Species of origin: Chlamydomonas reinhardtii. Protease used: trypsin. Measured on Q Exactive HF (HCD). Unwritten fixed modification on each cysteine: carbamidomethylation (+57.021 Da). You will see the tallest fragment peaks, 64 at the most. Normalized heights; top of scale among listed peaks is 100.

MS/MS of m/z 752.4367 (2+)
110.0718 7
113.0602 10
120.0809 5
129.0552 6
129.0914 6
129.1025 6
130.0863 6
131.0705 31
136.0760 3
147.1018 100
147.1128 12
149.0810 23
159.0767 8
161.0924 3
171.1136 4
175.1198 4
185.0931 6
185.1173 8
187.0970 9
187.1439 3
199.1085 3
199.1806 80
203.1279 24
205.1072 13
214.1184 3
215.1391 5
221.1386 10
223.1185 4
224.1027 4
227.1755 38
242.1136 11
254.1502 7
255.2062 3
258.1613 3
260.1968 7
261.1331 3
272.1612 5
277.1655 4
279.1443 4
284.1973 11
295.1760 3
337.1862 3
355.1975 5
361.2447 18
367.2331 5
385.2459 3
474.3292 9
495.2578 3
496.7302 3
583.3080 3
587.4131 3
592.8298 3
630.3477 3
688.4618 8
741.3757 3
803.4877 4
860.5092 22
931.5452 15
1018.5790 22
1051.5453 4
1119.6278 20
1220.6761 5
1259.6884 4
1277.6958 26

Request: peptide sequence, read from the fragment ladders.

The precursor m/z of 752.4367 at charge 2+ translates to a neutral mass of 1502.859 Da.

From a start of water plus a proton (19.018), the y ions read from the C-terminal end:
y1 147.1128: +128.0950 = K
y2 260.1968: +113.0840 = L/I
y3 361.2447: +101.0479 = T
y4 474.3292: +113.0845 = L/I
y5 587.4131: +113.0839 = L/I
y6 688.4618: +101.0487 = T
y7 803.4877: +115.0259 = D
y8 860.5092: +57.0215 = G
y9 931.5452: +71.0360 = A
y10 1018.5790: +87.0338 = S
y11 1119.6278: +101.0488 = T
y12 1220.6761: +101.0483 = T
y13 1277.6958: +57.0197 = G
Last y ion to MH+: 226.17 = a mass that would fit L/I + L/I

b series, N-terminal end first, starting from the mass of a proton (1.007):
b2 227.1755: +226.1682 = a mass that would fit L/I + L/I
b3 284.1973: +57.0218 = G
b4 385.2459: +101.0486 = T

Partial sequence: <gap 226.1682>GTTSAGDTLLTLK. Read L as L or I.

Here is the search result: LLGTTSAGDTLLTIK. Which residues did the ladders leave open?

The gap of 226.1682 is LL, calculated 226.168.
Peptide mass: 1502.856 Da (calculated).

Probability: 99%
Ion assignments: [(129.1025, "y1-H2O"), (130.0863, "y1-NH3"), (147.1128, "y1"), (159.0767, "int(GT)"), (171.1136, "int(LG)"), (187.1439, "int(TL-CO)"), (199.1806, "a2"), (215.1391, "int(TL)"), (227.1755, "b2"), (254.1502, "int(LGT-H2O)"), (260.1968, "y2"), (272.1612, "int(LGT)"), (284.1973, "b3"), (361.2447, "y3"), (367.2331, "b4-H2O"), (385.2459, "b4"), (474.3292, "y4"), (587.4131, "y5"), (630.3477, "y13-H2O++"), (688.4618, "y6"), (803.4877, "y7"), (860.5092, "y8"), (931.5452, "y9"), (1018.5790, "y10"), (1119.6278, "y11"), (1220.6761, "y12"), (1259.6884, "y13-H2O"), (1277.6958, "y13")]